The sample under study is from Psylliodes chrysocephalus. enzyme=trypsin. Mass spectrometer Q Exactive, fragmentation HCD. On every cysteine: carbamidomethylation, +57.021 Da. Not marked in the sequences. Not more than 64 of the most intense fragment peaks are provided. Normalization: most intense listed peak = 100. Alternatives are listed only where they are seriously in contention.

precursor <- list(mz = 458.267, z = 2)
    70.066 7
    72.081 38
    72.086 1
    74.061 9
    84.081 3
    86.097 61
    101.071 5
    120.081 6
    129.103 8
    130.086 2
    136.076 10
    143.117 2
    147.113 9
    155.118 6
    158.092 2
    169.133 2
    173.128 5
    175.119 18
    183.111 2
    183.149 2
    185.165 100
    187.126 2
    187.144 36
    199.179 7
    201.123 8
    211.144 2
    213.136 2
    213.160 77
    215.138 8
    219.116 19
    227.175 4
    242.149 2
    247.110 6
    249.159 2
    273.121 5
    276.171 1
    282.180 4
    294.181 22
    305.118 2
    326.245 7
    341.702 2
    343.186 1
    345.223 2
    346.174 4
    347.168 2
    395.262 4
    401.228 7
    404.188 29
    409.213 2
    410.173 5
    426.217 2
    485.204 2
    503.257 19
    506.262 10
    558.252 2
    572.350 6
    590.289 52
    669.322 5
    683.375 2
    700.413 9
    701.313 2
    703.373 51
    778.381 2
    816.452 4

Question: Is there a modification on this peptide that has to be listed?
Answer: No.

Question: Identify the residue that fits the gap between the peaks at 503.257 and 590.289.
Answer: The residue mass of serine (S) is 87.032, which matches the gap of 87.032.

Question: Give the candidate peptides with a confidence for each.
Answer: VLLSVGGDR (99%)

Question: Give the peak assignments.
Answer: y1 at 175.119; y3 at 347.168; y4 at 404.188; y5 at 503.257; y6 at 590.289; y7 at 703.373; y8 at 816.452; b2 at 213.160; b3 at 326.245; y1-NH3 at 158.092; y2-NH3 at 273.121; y7-H2O 2+ at 343.186; b4-H2O at 395.262; a2 at 185.165; internal LS-CO at 173.128; internal LS-H2O at 183.111; internal LL-CO at 199.179; internal LS at 201.123; internal LL at 227.175; imm V at 72.081; imm L/I at 86.097

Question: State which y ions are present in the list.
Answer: y1, y3, y4, y5, y6, y7 and y8.

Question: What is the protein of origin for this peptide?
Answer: GH18 domain-containing protein (PSYICH_LOCUS14918, A0A9P0D5I4), residues 130 to 138.

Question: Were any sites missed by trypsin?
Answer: None present.